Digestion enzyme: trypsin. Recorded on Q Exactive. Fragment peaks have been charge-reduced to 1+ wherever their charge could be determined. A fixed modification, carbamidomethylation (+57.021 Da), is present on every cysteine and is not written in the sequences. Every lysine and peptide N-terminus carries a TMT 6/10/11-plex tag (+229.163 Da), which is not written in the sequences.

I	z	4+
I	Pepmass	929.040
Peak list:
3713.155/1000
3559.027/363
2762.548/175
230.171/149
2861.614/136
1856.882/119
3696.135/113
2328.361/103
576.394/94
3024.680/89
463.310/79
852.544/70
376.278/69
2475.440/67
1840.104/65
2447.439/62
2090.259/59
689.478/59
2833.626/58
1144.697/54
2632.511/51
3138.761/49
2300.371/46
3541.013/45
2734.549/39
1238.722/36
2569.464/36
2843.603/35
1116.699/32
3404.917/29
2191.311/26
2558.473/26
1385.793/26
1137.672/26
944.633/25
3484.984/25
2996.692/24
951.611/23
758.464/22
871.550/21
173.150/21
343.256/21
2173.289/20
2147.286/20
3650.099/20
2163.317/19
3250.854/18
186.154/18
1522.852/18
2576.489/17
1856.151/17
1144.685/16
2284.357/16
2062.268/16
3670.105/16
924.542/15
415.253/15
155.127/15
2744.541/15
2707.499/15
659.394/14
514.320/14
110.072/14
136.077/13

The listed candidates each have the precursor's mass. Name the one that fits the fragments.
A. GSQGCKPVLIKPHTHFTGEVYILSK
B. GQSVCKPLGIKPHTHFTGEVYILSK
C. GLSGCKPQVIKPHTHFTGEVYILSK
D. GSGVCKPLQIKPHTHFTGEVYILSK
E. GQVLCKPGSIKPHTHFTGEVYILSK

Result: E, GQVLCKPGSIKPHTHFTGEVYILSK. Matching b and y ions: 20 for A, 21 for B, 20 for C, 21 for D and 24 for E.

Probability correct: 99%
Annotation: precursor 3713.16, b19 2762.55, intact tag 230.17, b20 2861.61, b15 2328.36, y3 576.39, b21 3024.68, y2 463.31, y5 852.54, y1 376.28, b16 2475.44, a16 2447.44, b13 2090.26, y4 689.48, a20 2833.63, b6 1144.70, a15 2300.37, a19 2734.55, y9 1238.72, y19 2569.46, b20-18 2843.60, a6 1116.70, b14 2191.31, b17-18 2558.47, b9 1385.79, y8 1137.67, a21 2996.69, y6 951.61, b14-18 2173.29, a14 2163.32, b23 3250.85, y11 1522.85, b17 2576.49, b11 1856.15, a13 2062.27, precursor-18(4+) 924.54, b2 415.25, b19-18 2744.54, b3 514.32, Imm-H 110.07, Imm-Y 136.08